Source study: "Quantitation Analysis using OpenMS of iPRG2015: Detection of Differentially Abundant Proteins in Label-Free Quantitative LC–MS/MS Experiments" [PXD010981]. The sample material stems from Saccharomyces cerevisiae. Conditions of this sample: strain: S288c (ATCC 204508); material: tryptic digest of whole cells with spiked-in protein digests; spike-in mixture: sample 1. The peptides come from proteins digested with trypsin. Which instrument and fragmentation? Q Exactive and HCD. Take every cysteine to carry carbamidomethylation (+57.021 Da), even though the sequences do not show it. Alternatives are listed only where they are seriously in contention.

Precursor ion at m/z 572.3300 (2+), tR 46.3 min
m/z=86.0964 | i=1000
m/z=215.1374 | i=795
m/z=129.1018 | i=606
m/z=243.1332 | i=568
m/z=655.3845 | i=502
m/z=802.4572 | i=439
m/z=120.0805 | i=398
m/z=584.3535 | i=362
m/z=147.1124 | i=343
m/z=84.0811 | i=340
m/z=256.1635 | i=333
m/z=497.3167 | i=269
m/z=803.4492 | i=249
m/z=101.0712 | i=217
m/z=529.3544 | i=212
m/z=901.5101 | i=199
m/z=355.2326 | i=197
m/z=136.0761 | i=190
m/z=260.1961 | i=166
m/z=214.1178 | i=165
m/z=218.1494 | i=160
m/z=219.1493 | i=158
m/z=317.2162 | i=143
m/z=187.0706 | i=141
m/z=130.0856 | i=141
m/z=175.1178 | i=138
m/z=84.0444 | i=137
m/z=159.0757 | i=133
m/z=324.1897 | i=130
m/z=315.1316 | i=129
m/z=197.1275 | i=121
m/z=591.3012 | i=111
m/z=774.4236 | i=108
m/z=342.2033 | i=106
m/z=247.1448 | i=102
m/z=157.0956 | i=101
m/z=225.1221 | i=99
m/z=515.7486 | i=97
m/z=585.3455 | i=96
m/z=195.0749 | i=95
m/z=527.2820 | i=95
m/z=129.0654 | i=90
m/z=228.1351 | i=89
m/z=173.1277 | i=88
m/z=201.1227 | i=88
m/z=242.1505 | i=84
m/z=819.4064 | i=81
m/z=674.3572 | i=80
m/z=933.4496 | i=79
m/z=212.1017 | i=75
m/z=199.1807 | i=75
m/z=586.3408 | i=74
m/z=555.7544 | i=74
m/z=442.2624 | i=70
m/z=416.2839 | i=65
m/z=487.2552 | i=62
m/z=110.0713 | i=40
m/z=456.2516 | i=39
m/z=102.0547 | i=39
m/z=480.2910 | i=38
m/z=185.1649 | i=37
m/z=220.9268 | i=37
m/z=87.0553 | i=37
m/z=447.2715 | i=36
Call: EIVFASPPRK, 99%
PTMs: none
Theoretical neutral mass: 1142.6448 Da
Error: +0.6 ppm
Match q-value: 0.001
Protein match: Histidine biosynthesis trifunctional protein (HIS4, P00815)
Position in protein: 509-518
Residues the ladder does not order: E1-I2, P7-R9
Assigned peaks: 84.04: Imm-E-H2O | 84.08: Imm-K-NH3 | 86.10: Imm-L/I | 102.05: a1 | 120.08: Imm-F | 129.10: y1-H2O | 130.09: y1-NH3 | 147.11: y1 | 159.08: int(AS) | 215.14: a2 | 219.15: int(VF-CO) | 225.12: b2-H2O | 243.13: b2 | 247.14: int(VF) | 324.19: b3-H2O | 342.20: b3 | 442.26: y8-H2O++ | 480.29: y4-NH3 | 497.32: y4 | 584.35: y5 | 655.38: y6 | 802.46: y7 | 901.51: y8